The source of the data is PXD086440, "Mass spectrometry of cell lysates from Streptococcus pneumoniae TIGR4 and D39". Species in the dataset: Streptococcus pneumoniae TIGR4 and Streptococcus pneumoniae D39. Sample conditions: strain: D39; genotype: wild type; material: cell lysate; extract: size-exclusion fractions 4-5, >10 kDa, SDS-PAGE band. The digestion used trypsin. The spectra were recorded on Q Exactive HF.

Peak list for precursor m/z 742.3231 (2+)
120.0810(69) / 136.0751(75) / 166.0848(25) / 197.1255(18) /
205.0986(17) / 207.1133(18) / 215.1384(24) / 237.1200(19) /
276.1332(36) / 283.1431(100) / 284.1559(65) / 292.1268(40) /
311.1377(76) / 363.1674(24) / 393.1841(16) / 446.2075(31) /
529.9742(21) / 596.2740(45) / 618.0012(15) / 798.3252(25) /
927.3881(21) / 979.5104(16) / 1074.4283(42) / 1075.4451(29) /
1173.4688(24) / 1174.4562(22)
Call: YFVFESDEYER (prob. 0.90)
Mods: none
Precursor error: +0.9 ppm
Bond coverage: 4 of 10
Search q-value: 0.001
Protein match: UDP-N-acetylmuramate--L-alanine ligase (murC, Q04HS5)
Protein positions: 148-158
Organism: Streptococcus pneumoniae
Measured neutral mass: 1482.632 Da
Residues whose order the peaks leave open: Y1-F2, F4-E5, S6-D7, E8-R11
Identified fragments: 120.0810 (F immonium), 136.0751 (Y immonium), 283.1431 (a2), 311.1377 (b2), 596.2740 (y4), 798.3252 (y6), 1074.4283 (y8)